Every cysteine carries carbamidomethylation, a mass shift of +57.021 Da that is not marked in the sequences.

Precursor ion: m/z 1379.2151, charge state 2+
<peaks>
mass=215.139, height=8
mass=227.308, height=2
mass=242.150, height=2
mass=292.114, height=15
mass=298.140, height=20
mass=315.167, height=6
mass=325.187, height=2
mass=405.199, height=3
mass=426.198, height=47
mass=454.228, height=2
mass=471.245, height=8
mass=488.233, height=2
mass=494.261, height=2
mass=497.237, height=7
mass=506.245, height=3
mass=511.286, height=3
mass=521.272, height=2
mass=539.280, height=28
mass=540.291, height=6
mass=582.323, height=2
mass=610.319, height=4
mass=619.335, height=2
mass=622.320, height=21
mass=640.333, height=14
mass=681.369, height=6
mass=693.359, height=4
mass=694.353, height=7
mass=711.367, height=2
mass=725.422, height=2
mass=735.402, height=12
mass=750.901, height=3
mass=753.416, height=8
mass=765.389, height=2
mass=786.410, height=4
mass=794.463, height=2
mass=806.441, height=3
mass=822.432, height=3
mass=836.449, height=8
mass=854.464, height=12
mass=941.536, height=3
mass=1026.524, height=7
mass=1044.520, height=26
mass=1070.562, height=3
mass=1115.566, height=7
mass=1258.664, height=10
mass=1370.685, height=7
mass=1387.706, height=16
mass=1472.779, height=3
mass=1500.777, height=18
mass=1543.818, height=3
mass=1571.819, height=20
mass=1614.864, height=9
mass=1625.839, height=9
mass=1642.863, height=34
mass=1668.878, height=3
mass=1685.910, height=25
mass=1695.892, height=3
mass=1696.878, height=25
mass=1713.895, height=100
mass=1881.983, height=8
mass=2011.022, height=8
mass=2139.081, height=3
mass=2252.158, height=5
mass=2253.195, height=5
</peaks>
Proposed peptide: QWRPILFTSEEIAAAPAEQITLTGD, probability 95%
PTMs: none
Monoisotopic mass: 2756.4021 Da
Error: +4.9 ppm
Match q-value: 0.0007
Protein match: Penicillin acylase family protein (MXAN_2906, Q1D8A6)
Protein positions: 799-823
Neutral mass: 2756.416 Da
Assigned peaks:
<peaks>
mass=215.139, height=8 <int IT>
mass=227.308, height=2 <none>
mass=242.150, height=2 <int QI>
mass=292.114, height=15 <y3>
mass=298.140, height=20 <int PAE>
mass=315.167, height=6 <none>
mass=325.187, height=2 <none>
mass=405.199, height=3 <y4>
mass=426.198, height=47 <int PAEQ>
mass=454.228, height=2 <none>
mass=471.245, height=8 <b3>
mass=488.233, height=2 <y5-18>
mass=494.261, height=2 <none>
mass=497.237, height=7 <none>
mass=506.245, height=3 <y5>
mass=511.286, height=3 <none>
mass=521.272, height=2 <none>
mass=539.280, height=28 <int PAEQI>
mass=540.291, height=6 <none>
mass=582.323, height=2 <none>
mass=610.319, height=4 <none>
mass=619.335, height=2 <y6>
mass=622.320, height=21 <none>
mass=640.333, height=14 <int PAEQIT>
mass=681.369, height=6 <none>
mass=693.359, height=4 <none>
mass=694.353, height=7 <none>
mass=711.367, height=2 <none>
mass=725.422, height=2 <none>
mass=735.402, height=12 <none>
mass=750.901, height=3 <b12(2+)>
mass=753.416, height=8 <none>
mass=765.389, height=2 <none>
mass=786.410, height=4 <b13(2+)>
mass=794.463, height=2 <b6>
mass=806.441, height=3 <none>
mass=822.432, height=3 <none>
mass=836.449, height=8 <none>
mass=854.464, height=12 <none>
mass=941.536, height=3 <b7>
mass=1026.524, height=7 <y10-18>
mass=1044.520, height=26 <y10>
mass=1070.562, height=3 <none>
mass=1115.566, height=7 <y11>
mass=1258.664, height=10 <b10>
mass=1370.685, height=7 <prec-17(2+)>
mass=1387.706, height=16 <b11>
mass=1472.779, height=3 <a12>
mass=1500.777, height=18 <b12>
mass=1543.818, height=3 <a13>
mass=1571.819, height=20 <b13>
mass=1614.864, height=9 <a14>
mass=1625.839, height=9 <b14-17>
mass=1642.863, height=34 <b14>
mass=1668.878, height=3 <none>
mass=1685.910, height=25 <a15>
mass=1695.892, height=3 <b15-18>
mass=1696.878, height=25 <b15-17>
mass=1713.895, height=100 <b15>
mass=1881.983, height=8 <b17>
mass=2011.022, height=8 <b18>
mass=2139.081, height=3 <b19>
mass=2252.158, height=5 <b20>
mass=2253.195, height=5 <none>
</peaks>

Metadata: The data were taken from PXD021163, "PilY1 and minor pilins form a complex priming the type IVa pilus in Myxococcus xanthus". In terms of species, the sample is from Myxococcus xanthus DK 1622. The proteins underwent trypsin digestion. For these measurements the instrument was Q Exactive.